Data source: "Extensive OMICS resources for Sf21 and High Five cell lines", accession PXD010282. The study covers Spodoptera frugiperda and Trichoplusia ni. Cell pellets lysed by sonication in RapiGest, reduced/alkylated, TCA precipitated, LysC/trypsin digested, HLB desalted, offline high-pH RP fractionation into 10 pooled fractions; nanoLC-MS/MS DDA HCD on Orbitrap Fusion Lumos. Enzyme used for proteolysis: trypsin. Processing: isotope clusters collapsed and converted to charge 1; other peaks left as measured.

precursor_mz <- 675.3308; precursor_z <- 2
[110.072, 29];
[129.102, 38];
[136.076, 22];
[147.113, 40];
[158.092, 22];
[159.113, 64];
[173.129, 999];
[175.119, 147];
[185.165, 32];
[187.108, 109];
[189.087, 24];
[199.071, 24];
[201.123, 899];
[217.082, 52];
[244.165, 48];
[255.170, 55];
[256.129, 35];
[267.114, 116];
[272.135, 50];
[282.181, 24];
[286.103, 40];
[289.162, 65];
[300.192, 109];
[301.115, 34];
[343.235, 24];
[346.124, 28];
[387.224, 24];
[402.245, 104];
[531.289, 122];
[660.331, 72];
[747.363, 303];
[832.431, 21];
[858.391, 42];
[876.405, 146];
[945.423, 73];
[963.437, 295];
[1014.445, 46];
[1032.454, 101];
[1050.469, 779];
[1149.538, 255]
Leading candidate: SLVSSESEELNR (secure, 99%)
Molecular formula: C54H92N16O24 | Calculated monoisotopic mass: 1348.6470 Da | Intensity explained: 89% | Bonds covered: 10 of 11 | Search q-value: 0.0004 | Measured neutral mass: 1348.647 Da | Order not fixed by the main ion series: S1-L2
What each peak is: y1-NH3 158.092, int. VS-CO 159.113, a2 173.129, y1 175.119, int. VS 187.108, int. SE-CO 189.087, int. SE-H2O 199.071, b2 201.123, int. SE 217.082, y2-NH3 272.135, b3-H2O 282.181, y2 289.162, b3 300.192, int. ESE 346.124, b4 387.224, y3 402.245, y4 531.289, y5 660.331, y6 747.363, y7-H2O 858.391, y7 876.405, y8-H2O 945.423, y8 963.437, y9-H2O 1032.454, y9 1050.469, y10 1149.538